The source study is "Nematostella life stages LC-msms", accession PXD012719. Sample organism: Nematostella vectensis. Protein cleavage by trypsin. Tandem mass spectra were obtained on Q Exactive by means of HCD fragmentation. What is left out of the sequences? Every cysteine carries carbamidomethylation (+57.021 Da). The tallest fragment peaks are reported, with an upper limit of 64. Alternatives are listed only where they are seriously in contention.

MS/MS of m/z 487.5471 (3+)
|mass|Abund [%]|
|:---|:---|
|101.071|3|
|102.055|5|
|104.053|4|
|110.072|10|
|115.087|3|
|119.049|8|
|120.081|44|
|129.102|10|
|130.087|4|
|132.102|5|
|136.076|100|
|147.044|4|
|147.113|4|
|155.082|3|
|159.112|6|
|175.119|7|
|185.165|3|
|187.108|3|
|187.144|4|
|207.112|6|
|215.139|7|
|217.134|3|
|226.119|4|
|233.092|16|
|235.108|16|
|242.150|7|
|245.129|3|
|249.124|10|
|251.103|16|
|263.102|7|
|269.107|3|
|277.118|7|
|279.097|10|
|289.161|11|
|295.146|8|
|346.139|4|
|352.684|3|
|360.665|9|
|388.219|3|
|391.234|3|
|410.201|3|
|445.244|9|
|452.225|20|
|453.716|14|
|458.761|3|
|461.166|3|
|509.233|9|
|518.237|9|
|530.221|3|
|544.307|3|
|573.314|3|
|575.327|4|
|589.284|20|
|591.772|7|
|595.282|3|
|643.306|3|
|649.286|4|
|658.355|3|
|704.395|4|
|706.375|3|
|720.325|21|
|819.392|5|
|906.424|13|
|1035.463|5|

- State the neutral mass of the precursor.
  1459.619 Da; that is (m/z − 1.00728) times 3.

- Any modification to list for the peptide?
  No, nothing to report.

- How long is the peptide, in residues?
  12 residues in total.

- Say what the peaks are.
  {"175.119": "y(1) +R", "289.161": "y(3) +GG", "452.225": "y(4) +Y", "589.284": "y(5) +H", "295.146": "y(5)^2", "720.325": "y(6) +M", "360.665": "y(6)^2", "819.392": "y(7) +V", "410.201": "y(7)^2", "906.424": "y(8) +S", "453.716": "y(8)^2", "1035.463": "y(9) +E", "518.237": "y(9)^2", "591.772": "y(10)^2 +F", "649.286": "y(11)^2 +D", "279.097": "b(2) +YD", "509.233": "y(9)-H2O^2", "251.103": "a(2)", "159.112": "SV-CO internal", "187.108": "SV internal", "235.108": "DF-CO internal", "249.124": "FE-CO internal", "263.102": "DF internal", "269.107": "MH internal", "277.118": "FE internal", "102.055": "E immonium", "104.053": "M immonium", "110.072": "H immonium", "120.081": "F immonium", "136.076": "Y immonium"}

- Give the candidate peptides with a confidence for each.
    YDFESVMHYGGR, 99%

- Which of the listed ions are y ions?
  y1, y3, y4, y5, y6, y7, y8, y9, y10 and y11.